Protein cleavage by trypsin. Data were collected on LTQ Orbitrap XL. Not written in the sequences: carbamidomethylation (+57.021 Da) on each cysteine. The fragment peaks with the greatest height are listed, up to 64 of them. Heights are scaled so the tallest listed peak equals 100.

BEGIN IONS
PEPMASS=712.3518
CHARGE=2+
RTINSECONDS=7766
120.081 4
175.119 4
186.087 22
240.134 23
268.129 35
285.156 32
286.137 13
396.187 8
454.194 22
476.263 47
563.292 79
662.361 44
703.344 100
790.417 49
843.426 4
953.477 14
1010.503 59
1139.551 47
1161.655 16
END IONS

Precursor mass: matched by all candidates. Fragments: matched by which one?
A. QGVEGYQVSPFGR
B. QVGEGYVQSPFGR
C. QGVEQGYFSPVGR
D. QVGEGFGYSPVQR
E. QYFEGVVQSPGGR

A, which is QGVEGYQVSPFGR.

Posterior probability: 99%
Identified fragments:
* 120.081 = F immonium
* 175.119 = y1
* 186.087 = b2
* 268.129 = b3-NH3
* 285.156 = b3
* 286.137 = int(GVE)
* 396.187 = b4-H2O
* 454.194 = b5-NH3
* 476.263 = y4
* 563.292 = y5
* 662.361 = y6
* 703.344 = prec-H2O²⁺
* 790.417 = y7
* 953.477 = y8
* 1010.503 = y9
* 1139.551 = y10